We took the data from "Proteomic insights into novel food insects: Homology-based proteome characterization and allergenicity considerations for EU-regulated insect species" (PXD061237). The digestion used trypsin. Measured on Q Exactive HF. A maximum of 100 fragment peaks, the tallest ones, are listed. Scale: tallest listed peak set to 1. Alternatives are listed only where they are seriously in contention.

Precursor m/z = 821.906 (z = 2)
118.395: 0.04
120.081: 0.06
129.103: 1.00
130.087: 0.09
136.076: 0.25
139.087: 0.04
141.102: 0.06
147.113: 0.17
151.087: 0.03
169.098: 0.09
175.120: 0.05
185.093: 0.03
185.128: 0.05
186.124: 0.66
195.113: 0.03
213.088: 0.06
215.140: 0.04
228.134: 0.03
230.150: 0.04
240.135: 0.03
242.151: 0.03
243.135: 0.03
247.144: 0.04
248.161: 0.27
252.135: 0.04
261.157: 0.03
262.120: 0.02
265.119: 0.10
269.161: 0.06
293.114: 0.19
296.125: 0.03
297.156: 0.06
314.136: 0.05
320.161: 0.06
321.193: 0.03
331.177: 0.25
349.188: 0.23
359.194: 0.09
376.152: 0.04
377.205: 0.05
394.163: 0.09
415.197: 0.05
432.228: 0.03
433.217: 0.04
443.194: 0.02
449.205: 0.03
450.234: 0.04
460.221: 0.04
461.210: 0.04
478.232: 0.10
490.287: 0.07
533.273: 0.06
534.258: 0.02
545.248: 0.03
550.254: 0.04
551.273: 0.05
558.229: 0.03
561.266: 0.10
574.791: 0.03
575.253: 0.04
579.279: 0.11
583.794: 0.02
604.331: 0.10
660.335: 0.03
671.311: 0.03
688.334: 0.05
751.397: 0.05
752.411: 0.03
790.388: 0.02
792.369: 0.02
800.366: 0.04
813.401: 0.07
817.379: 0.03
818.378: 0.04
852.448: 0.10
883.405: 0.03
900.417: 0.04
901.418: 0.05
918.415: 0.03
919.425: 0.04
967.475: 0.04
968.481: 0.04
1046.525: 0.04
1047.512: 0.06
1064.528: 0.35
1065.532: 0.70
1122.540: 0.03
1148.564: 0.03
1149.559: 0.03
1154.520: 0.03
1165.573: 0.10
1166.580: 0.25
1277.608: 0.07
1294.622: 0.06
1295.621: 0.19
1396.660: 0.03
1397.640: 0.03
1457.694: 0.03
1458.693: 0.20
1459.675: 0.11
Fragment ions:
y1+ +K 147.113
y2+ +T 248.161
y3+ +E 377.205
y4+ +L 490.287
y5+ +N 604.331
y6+ +F 751.397
y7+ +T 852.448
y8+ +D 967.475
y9+ +P 1064.528
y10+ +T 1165.573
y11+ +E 1294.622
y12+ +Y 1457.694
b2+ +GK 186.124
b3+ +Y 349.188
b4+ +E 478.232
b5+ +T 579.279
y1-H2O+ 129.103
y1-NH3+ 130.087
y2-H2O+ 230.150
y3-H2O+ 359.194
y9-H2O+ 1046.525
y9-NH3+ 1047.512
b2-NH3+ 169.098
b3-H2O+ 331.177
b4-H2O+ 460.221
b5-H2O+ 561.266
a3+ 321.193
a4+ 450.234
internal PD-CO 185.093
internal PD 213.088
internal LE-CO 215.140
internal NL 228.134
internal LE 243.135
internal FN 262.120
internal YE-CO 265.119
internal YE 293.114
internal TPD-H2O 296.125
internal TPD 314.136
internal YET-H2O 376.152
internal YET 394.163
internal PDTFNL 688.334
immonium F 120.081
immonium Y 136.076
y8+ isotope 968.481
Interpretation: GKYETPDTFNLETK
Assignment confidence: almost certain, 99%
Modified residues: none | Chemical formula: C73H111N17O26 | Calculated monoisotopic mass: 1641.7886 Da | Matched intensity: 62% | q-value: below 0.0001 | From protein: Apolipophorins (Q9U943) | Precursor neutral mass: 1641.797 Da | Stretches of unproven order: G1-K2